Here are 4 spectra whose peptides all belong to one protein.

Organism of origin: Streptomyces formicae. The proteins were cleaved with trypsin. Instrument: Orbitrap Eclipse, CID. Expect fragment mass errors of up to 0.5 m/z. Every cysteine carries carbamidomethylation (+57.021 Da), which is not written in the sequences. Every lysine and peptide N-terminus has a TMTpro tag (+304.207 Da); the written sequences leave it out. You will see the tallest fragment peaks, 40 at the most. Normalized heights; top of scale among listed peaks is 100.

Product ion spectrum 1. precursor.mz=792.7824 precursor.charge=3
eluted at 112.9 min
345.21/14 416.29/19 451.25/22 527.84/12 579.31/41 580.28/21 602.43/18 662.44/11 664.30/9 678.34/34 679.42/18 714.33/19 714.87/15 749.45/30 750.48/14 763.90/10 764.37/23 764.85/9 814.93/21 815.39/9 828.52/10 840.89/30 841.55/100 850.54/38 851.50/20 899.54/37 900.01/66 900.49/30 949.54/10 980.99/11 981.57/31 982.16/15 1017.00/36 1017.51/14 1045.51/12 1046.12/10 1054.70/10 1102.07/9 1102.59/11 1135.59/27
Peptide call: AILPELLDEEVTAVYAGLR
Confidence: 99%
Identified fragments: y3 at 345.21; y4 at 416.29; y5 at 579.31; b3 at 602.43; y6 at 678.34; y6 13C at 679.42; b10++ at 714.33; y7 at 749.45; y7 13C at 750.48; b11++ at 763.90; b12++ at 814.93; b5 at 828.52; y8 at 850.54; y8 13C at 851.50; b14++ at 900.01; y9 at 949.54; b15++ at 980.99; b16++ at 1017.00; b7 at 1054.70

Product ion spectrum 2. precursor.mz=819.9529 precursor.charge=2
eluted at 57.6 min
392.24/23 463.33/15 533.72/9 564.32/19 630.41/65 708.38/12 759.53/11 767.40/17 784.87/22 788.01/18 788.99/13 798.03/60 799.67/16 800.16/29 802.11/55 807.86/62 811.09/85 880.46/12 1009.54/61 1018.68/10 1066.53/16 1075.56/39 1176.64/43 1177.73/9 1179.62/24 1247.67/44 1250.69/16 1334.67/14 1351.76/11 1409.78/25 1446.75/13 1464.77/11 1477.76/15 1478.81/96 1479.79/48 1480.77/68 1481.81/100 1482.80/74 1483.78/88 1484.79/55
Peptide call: SATGSTAEGIATLR
Confidence: 99%
Identified fragments: b1 at 392.24; b2 at 463.33; b3 at 564.32; y6 at 630.41; b5 at 708.38; y7 at 759.53; parent-H2O++ at 811.09; b7 at 880.46; b8 at 1009.54; y10 at 1018.68; b9 at 1066.53; y11 at 1075.56; y12 at 1176.64; y12 13C at 1177.73; b10 at 1179.62; y13 at 1247.67; b11 at 1250.69; b12 at 1351.76; b13-H2O at 1446.75; b13 at 1464.77

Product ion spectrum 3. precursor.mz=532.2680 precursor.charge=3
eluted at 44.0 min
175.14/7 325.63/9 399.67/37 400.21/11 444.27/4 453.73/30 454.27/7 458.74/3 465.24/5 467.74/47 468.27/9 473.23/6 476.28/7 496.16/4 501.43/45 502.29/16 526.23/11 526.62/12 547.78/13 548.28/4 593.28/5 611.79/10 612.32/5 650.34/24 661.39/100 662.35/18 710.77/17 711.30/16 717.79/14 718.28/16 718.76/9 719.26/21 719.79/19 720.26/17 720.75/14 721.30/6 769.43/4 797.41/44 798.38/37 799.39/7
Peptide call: CQGFHCGAVVR
Confidence: 99%
Identified fragments: y1 at 175.14; y7++ at 399.67; y4 at 444.27; b5-H2O++ at 458.74; b1 at 465.24; b5++ at 467.74; y8++ at 473.23; y5 at 501.43; y5 13C at 502.29; parent-H2O+++ at 526.62; b6++ at 547.78; b2 at 593.28; b8++ at 611.79; b3 at 650.34; y6 or b9++ at 661.39; b10++ at 710.77; a4 at 769.43; b4 at 797.41

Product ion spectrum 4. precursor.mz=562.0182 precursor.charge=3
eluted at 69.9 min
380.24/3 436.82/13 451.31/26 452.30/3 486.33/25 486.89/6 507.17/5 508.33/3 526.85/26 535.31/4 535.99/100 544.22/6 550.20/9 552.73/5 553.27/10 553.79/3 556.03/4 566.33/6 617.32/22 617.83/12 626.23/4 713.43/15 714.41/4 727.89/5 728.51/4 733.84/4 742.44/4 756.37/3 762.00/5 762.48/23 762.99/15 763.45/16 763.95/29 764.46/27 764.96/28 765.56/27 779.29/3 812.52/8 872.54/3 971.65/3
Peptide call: RGQLIVFDK
Confidence: 99%
Identified fragments: b4++ at 380.24; b5++ at 436.82; y1 at 451.31; y1 13C at 452.30; b6++ at 486.33; y2 at 566.33; b8++ at 617.32; y3 at 713.43; y3 13C at 714.41; y4 at 812.52; b5 at 872.54; b6 at 971.65

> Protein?
Glycerol-3-phosphate dehydrogenase (KY5_7304, A0A291QL83).

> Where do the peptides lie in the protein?
RGQLIVFDK (246-254), SATGSTAEGIATLR (298-311), AILPELLDEEVTAVYAGLR (316-334), CQGFHCGAVVR (460-470).

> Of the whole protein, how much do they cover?
53 of the 482 residues, or 11%.